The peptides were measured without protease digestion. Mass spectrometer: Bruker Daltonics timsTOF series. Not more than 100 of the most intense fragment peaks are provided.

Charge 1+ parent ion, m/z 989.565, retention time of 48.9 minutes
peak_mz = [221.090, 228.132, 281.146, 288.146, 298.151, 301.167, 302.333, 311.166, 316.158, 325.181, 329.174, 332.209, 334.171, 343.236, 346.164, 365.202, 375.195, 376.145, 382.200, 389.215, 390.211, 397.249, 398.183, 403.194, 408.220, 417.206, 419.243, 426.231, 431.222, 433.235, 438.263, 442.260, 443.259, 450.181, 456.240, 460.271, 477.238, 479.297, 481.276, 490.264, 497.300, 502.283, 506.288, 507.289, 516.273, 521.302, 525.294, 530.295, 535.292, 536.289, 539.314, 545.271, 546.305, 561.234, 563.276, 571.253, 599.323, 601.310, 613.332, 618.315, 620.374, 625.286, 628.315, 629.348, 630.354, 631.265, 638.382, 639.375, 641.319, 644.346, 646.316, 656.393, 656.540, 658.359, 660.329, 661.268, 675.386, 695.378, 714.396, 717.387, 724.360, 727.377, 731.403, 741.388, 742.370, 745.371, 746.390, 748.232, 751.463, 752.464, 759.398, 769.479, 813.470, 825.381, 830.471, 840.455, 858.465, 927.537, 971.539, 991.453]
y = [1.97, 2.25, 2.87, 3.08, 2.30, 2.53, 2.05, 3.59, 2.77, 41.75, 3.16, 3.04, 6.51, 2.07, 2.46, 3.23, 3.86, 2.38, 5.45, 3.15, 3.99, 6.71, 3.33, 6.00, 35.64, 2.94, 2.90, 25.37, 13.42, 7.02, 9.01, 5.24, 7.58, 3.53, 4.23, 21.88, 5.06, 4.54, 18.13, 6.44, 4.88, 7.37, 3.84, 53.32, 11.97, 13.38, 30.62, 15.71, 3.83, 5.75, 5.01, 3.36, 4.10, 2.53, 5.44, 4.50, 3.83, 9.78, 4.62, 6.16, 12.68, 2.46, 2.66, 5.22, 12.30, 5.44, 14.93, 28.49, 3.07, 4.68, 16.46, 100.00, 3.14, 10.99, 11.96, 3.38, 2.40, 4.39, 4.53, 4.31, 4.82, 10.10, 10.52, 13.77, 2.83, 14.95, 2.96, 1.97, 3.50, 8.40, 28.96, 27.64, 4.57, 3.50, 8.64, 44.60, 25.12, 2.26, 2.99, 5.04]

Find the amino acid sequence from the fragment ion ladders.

With m/z 989.565 and charge 1+, the precursor has a neutral mass of 988.558 Da.

Reading the y ions from the C-terminus, with water plus a proton (19.018) as the start:
y ion 332.209: +313.191 = a gap, not read here
y ion 460.271: +128.062 = Q
y ion 656.393: +196.122 = a gap (could be P + V, in either order)
y ion 769.479: +113.086 = L/I
Gap between the last y ion and the whole peptide (MH+): 220.09 = a gap (could be G + Y, in either order)

For the b series, read from the N-terminus and start from a proton (1.007):
b2 221.090: +220.083 = a gap (could be G + Y, in either order)
b3 334.171: +113.081 = L/I
b4 431.222: +97.051 = P
b5 530.295: +99.073 = V
b6 658.359: +128.064 = Q
b7 759.398: +101.039 = T
b8 858.465: +99.067 = V
Remaining mass between the last b ion and MH+ - H2O: 113.09 = L/I

Sequence with mass gaps: (220.083 Da)LPVQTVL. I and L are not distinguished.

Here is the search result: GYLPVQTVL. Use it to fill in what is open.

GY accounts for the 220.083 gap (calc. 220.085).
Calculated mass 988.559 Da; observed 988.558 Da.

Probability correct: 99%
Ion assignments:
656.39,y6
840.46,b8-H2O
325.18,internal-PVQ
525.29,internal-PVQTV
759.40,b7
639.38,y6-NH3
769.48,y7
426.23,internal-PVQT
858.47,b8
460.27,y4
530.30,b5
638.38,y6-H2O
741.39,b7-H2O
431.22,b4
630.35,a6
658.36,b6
731.40,a7
438.26,internal-LPVQ
830.47,a8
752.46,y7-NH3
334.17,b3
442.26,y4-H2O
311.17,internal-VQT-H2O
751.46,y7-H2O
329.17,internal-VQT
641.32,b6-NH3
332.21,y3
971.54,parent-H2O
742.37,b7-NH3
228.13,internal-VQ
221.09,b2